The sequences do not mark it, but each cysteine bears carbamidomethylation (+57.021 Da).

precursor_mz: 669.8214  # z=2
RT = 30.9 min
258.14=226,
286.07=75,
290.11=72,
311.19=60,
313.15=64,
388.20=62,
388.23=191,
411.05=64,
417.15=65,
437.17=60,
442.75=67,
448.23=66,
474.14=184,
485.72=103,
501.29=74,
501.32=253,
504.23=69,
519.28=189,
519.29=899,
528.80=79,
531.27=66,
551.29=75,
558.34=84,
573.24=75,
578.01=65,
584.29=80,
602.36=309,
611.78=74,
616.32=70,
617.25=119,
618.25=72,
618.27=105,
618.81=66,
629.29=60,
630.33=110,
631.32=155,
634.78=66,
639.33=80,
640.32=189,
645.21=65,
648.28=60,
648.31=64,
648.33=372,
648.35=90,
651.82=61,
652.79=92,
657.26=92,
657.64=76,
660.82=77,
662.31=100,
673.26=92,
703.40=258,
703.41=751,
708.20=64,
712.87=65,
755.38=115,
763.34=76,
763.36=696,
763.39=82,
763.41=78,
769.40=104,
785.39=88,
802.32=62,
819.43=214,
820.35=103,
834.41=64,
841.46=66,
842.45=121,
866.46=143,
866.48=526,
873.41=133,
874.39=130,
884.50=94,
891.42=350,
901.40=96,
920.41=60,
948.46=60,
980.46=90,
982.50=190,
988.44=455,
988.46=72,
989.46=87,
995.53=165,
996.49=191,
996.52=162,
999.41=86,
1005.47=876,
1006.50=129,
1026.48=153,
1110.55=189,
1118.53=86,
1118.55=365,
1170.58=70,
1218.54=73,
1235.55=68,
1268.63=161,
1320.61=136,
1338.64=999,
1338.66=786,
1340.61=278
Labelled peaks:
- parent, 1338.64
- y4, 519.29
- y8, 1005.47
- y6, 763.36
- y8-NH3, 988.44
- y5, 648.33
- y9, 1118.55
- y7, 891.42
- y2-NH3, 258.14
- y5-NH3, 631.32
- y7-H2O, 873.41
- y7-NH3, 874.39
- y5-H2O, 630.33
- b7, 820.35
- parent-H2O 2+, 660.82
- y4-H2O, 501.29
- b4, 448.23
Assignment: GYINQDEPFQK [0.99]
Mods: none
Theoretical neutral mass: 1337.6252 Da
Error: +2.3 ppm
Matched intensity: 37%
Protein match: Leucine--tRNA ligase (leuS, A0A3M7L694)
Location: 619-629
Precursor neutral mass: 1337.628 Da
Looks chimeric with: NDDEYTTLVNR/2 at m/z 670.31, with y3 388.23, y4 501.32, y6 703.41, y7 866.48, y9 1110.55

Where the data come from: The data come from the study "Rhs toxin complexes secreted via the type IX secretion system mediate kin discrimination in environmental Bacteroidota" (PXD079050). In terms of species, the sample is from Chryseobacterium nematophagum. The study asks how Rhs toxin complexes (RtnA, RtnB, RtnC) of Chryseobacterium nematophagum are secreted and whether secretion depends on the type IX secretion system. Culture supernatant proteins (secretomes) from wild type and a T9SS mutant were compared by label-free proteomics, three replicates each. The digestion used trypsin. The instrument used was timsTOF HT.